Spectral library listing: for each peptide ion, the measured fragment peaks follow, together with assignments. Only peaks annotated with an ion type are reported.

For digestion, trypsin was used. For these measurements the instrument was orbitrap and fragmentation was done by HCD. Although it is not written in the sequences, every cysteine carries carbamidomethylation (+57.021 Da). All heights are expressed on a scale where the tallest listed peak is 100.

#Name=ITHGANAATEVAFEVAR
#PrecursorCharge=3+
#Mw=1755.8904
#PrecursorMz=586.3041
m/z        rel. int.  Ion
--------------------------------
120.081    26         imm F
175.117    20         y1
474.266    23         y4
621.333    84         y5
665.333    37         b7
692.370    100        y6
736.380    27         b8
791.437    46         y7
837.427    19         b9
966.461    29         b10
1021.517   28         y9
ID confidence: confident, 99%